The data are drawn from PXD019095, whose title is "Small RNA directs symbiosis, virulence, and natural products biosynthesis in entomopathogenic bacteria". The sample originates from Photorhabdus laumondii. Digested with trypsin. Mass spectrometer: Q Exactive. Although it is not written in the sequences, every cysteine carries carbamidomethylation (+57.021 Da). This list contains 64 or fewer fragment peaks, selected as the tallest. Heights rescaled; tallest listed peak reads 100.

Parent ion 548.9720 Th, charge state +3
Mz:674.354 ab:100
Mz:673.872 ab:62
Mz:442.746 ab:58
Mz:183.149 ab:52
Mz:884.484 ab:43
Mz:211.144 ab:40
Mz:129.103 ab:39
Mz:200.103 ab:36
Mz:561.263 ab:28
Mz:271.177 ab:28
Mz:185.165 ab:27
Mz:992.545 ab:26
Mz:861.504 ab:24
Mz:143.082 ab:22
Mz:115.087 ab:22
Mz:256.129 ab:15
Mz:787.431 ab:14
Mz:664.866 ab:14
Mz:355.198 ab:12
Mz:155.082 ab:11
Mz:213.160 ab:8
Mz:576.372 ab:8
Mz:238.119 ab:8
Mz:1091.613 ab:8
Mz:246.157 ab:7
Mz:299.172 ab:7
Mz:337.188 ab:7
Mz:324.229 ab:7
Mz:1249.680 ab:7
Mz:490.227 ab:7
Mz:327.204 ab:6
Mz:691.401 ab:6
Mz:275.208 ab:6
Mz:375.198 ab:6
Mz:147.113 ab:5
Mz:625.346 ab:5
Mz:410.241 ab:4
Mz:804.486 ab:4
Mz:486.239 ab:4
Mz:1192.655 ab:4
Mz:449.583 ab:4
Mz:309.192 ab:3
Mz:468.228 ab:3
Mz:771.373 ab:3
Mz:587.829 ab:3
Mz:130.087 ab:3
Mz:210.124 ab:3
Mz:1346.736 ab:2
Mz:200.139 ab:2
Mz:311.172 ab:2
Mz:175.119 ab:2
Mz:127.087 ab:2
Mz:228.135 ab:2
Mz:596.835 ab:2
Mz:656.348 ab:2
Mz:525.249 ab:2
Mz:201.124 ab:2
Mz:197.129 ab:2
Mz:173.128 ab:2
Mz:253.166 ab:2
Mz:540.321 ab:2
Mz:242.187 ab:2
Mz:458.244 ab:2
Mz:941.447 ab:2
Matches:
1) AAGVPGTVMGLDSTLKK, high, 99%
Modified residues: none; Elemental formula: C71H125N19O23S; Theoretical neutral mass: 1643.8916 Da; Precursor error: +1.5 ppm; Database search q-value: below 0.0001; From protein: Glutathione hydrolase proenzyme (ggt, A0A6L9JMZ4); Position in protein: 128-144; Protein's organism: Photorhabdus laumondii; Order not fixed by the main ion series: S13-L15
Assignments:
Mz:674.354 ab:100 assignment:unassigned
Mz:673.872 ab:62 assignment:y(13)++
Mz:442.746 ab:58 assignment:unassigned
Mz:183.149 ab:52 assignment:unassigned
Mz:884.484 ab:43 assignment:unassigned
Mz:211.144 ab:40 assignment:unassigned
Mz:129.103 ab:39 assignment:y(1)-H2O+
Mz:200.103 ab:36 assignment:b(3)+
Mz:561.263 ab:28 assignment:unassigned
Mz:271.177 ab:28 assignment:a(4)+
Mz:185.165 ab:27 assignment:unassigned
Mz:992.545 ab:26 assignment:y(9)+
Mz:861.504 ab:24 assignment:y(8)+
Mz:143.082 ab:22 assignment:b(2)+
Mz:115.087 ab:22 assignment:a(2)+
Mz:256.129 ab:15 assignment:int PGT
Mz:787.431 ab:14 assignment:y(16)++
Mz:664.866 ab:14 assignment:y(13)-H2O++
Mz:355.198 ab:12 assignment:int VPGT
Mz:155.082 ab:11 assignment:int PG
Mz:213.160 ab:8 assignment:unassigned
Mz:576.372 ab:8 assignment:y(5)+
Mz:238.119 ab:8 assignment:int PGT-H2O
Mz:1091.613 ab:8 assignment:y(10)+
Mz:246.157 ab:7 assignment:unassigned
Mz:299.172 ab:7 assignment:b(4)+
Mz:337.188 ab:7 assignment:unassigned
Mz:324.229 ab:7 assignment:unassigned
Mz:1249.680 ab:7 assignment:y(12)+
Mz:490.227 ab:7 assignment:unassigned
Mz:327.204 ab:6 assignment:unassigned
Mz:691.401 ab:6 assignment:y(6)+
Mz:275.208 ab:6 assignment:y(2)+
Mz:375.198 ab:6 assignment:unassigned
Mz:147.113 ab:5 assignment:y(1)+
Mz:625.346 ab:5 assignment:y(12)++
Mz:410.241 ab:4 assignment:unassigned
Mz:804.486 ab:4 assignment:y(7)+
Mz:486.239 ab:4 assignment:int PGTVM
Mz:1192.655 ab:4 assignment:y(11)+
Mz:449.583 ab:4 assignment:unassigned
Mz:309.192 ab:3 assignment:unassigned
Mz:468.228 ab:3 assignment:unassigned
Mz:771.373 ab:3 assignment:unassigned
Mz:587.829 ab:3 assignment:y(11)-H2O++
Mz:130.087 ab:3 assignment:y(1)-NH3+
Mz:210.124 ab:3 assignment:unassigned
Mz:1346.736 ab:2 assignment:y(13)+
Mz:200.139 ab:2 assignment:unassigned
Mz:311.172 ab:2 assignment:int GVPG
Mz:175.119 ab:2 assignment:unassigned
Mz:127.087 ab:2 assignment:int PG-CO
Mz:228.135 ab:2 assignment:int AGV
Mz:596.835 ab:2 assignment:y(11)++
Mz:656.348 ab:2 assignment:unassigned
Mz:525.249 ab:2 assignment:unassigned
Mz:201.124 ab:2 assignment:int TV
Mz:197.129 ab:2 assignment:int VP
Mz:173.128 ab:2 assignment:int TV-CO
Mz:253.166 ab:2 assignment:unassigned
Mz:540.321 ab:2 assignment:unassigned
Mz:242.187 ab:2 assignment:int LK
Mz:458.244 ab:2 assignment:unassigned
Mz:941.447 ab:2 assignment:unassigned
Looks chimeric with: LVPIIADEAR/2 at m/z 548.82, with y(1)+ 175.12, b(2)+ 213.16, y(2)+ 246.16, y(3)+ 375.20, y(4)+ 490.23, y(5)+ 561.26, y(6)+ 674.35, y(8)+ 884.48